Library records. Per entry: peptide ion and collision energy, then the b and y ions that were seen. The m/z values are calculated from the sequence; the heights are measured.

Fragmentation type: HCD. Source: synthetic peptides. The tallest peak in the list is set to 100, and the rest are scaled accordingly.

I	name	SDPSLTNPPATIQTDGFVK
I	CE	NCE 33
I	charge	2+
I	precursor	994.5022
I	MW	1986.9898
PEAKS
147.113|3 y1,
203.066|2 b2,
246.181|3 y2,
300.119|3 b3,
387.151|5 b4,
450.271|6 y4,
500.235|9 b5,
588.817|3 y11++,
601.283|13 b6,
637.343|31 y12++,
666.346|7 y6,
715.326|11 b7,
794.404|10 y7,
812.378|2 b8,
893.473|2 y17++,
907.488|5 y8,
1008.536|7 y9,
1079.573|5 y10,
1176.626|24 y11,
1273.679|100 y12,
1387.722|14 y13,
1488.769|9 y14
$$$$

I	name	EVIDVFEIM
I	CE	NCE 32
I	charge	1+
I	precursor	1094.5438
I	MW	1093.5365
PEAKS
229.118|100 b2,
263.142|14 y2,
342.202|15 b3,
457.229|78 b4,
556.298|22 b5,
703.366|18 b6,
832.409|12 b7
$$$$

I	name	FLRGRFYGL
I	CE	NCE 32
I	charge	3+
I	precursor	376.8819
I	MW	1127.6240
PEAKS
132.102|43 y1,
189.123|14 y2,
261.160|4 b2,
315.695|100 b5++,
389.230|24 b6++,
417.261|4 b3,
434.743|24 y7++,
470.761|27 b7++,
491.285|26 y8++,
499.272|54 b8++,
630.383|4 b5,
777.452|4 b6
$$$$